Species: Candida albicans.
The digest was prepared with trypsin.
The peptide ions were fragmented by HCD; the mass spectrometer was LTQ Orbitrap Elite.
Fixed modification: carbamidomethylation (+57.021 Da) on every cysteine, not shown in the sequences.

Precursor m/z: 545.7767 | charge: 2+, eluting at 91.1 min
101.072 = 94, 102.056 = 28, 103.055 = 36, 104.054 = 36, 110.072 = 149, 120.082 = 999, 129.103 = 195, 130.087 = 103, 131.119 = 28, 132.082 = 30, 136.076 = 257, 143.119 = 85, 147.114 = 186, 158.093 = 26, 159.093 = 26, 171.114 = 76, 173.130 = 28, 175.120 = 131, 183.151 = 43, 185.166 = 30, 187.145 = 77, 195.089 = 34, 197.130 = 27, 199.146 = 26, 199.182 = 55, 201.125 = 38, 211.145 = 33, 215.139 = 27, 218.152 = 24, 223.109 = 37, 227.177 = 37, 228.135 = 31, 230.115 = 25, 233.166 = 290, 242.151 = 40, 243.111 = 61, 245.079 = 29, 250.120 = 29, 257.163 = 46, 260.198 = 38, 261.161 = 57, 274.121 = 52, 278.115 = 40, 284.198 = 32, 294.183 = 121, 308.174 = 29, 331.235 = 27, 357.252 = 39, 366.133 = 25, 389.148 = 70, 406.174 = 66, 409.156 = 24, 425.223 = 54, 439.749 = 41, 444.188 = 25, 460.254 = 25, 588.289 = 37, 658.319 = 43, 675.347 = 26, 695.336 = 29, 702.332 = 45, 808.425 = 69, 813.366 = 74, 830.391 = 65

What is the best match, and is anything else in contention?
{"FLQNYMFK": "very high, 99%"}

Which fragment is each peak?
- Q immonium, 101.072
- M immonium, 104.054
- F immonium, 120.082
- y1-H2O, 129.103
- y1-NH3, 130.087
- Y immonium, 136.076
- y1, 147.114
- a2, 233.166
- internal-LQ, 242.151
- internal-QN, 243.111
- internal-NY-CO, 250.120
- b2, 261.161
- internal-NY, 278.115
- y2, 294.183
- internal-QNY, 406.174
- internal-NYM, 409.156
- y3, 425.223
- y4, 588.289
- y5, 702.332
- y6-NH3, 813.366
- y6, 830.391

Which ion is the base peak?
The m/z 120.082 peak is F immonium, meaning the immonium ion of phenylalanine.

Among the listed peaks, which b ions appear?
b2.

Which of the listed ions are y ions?
y1, y2, y3, y4, y5 and y6.